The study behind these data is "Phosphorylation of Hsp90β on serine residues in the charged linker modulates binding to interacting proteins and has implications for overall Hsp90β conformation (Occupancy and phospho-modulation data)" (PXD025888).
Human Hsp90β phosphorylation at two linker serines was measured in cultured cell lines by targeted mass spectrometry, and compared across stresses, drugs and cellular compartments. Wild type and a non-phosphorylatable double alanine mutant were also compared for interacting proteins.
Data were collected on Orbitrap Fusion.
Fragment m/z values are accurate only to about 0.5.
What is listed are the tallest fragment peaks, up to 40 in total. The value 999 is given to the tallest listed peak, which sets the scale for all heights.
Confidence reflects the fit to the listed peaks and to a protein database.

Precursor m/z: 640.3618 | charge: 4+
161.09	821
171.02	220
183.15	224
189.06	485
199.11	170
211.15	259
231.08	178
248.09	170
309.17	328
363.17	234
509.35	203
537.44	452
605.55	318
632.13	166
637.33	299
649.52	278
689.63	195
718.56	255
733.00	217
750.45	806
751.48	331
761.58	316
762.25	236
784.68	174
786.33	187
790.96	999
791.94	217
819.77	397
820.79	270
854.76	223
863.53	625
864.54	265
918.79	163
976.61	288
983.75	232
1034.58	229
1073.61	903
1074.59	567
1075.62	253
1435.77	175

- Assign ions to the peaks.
  309.17 -> y3 +GPK(+8) | 509.35 -> y5 +SL | 637.33 -> y6 +Q | 750.45 -> y7 +L | 863.53 -> y8 +I | 976.61 -> y9 +L | 1073.61 -> y10 +P | 537.44 -> y10 2+ | 605.55 -> y11 2+ +K(+8) | 1435.77 -> y13 +PE | 718.56 -> y13 2+ | 786.33 -> y14 2+ +K(+8) | 854.76 -> y15 2+ +K(+8) | 983.75 -> y17 2+ +EE | 1034.58 -> y18 2+ +T | 733.00 -> y19 3+ +E | 790.96 -> y21 3+ +SS | 819.77 -> y22 3+ +S | 189.06 -> b2 +TS | 363.17 -> b4 +SS | 171.02 -> b2-H2O | 161.09 -> a2 | 248.09 -> a3 | 751.48 -> y7 isotope | 864.54 -> y8 isotope | 1074.59 -> y10 isotope

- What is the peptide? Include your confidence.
  * TSSSETEEK(+8)K(+8)PEK(+8)PLILQSLGPK(+8) (secure)

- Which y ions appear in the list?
  y3, y5, y6, y7, y8, y9, y10, y11, y13, y14, y15, y17, y18, y19, y21 and y22.

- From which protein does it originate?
  CD2-associated protein (CD2AP, Q9Y5K6), residues 231 to 253.

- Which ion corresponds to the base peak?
  That's y21 3+ at m/z 790.96, in other words the last 21 residues (SSETEEKKPEKPLILQSLGPK), charge 3+.